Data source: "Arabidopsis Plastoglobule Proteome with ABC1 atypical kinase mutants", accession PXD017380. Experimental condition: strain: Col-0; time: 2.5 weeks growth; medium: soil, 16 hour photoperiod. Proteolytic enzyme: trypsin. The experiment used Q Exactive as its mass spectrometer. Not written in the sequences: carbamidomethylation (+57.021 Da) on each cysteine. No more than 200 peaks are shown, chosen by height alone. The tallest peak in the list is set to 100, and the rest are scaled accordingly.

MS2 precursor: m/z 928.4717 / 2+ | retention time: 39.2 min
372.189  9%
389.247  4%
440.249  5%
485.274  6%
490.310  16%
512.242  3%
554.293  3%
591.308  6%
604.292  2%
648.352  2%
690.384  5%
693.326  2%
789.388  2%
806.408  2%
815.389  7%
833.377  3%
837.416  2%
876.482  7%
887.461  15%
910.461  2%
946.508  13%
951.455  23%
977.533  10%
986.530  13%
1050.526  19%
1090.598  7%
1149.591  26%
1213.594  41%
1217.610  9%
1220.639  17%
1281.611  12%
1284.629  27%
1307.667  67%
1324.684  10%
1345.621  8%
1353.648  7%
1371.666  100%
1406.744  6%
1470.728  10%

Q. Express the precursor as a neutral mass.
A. It comes to 1854.929 Da, via (m/z − 1.00728) × 2.

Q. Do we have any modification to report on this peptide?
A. Yes, namely oxidation on M11.

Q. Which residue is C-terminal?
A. Arginine, R.

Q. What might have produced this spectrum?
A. IASNVSAYVNM[Oxidation]VSDTLR
How sure: almost certain, 99%
Other possibilities: none

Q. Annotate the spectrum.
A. 389.247 = y3+; 591.308 = y5+; 690.384 = y6+; 837.416 = y7+; 951.455 = y8+; 1050.526 = y9+; 1213.594 = y10+; 1284.629 = y11+; 1371.666 = y12+; 1470.728 = y13+; 485.274 = b5+; 806.408 = b8+; 986.530 = y9-CH4SO+; 1149.591 = y10-CH4SO+; 1307.667 = y12-CH4SO+; 1353.648 = y12-H2O+; 554.293 = b6-H2O+; 789.388 = b8-NH3+; 887.461 = b9-H2O+; 372.189 = int. ASNV

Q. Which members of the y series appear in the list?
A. y3, y5, y6, y7, y8, y9, y10, y11, y12 and y13.

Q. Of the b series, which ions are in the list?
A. b5 and b8.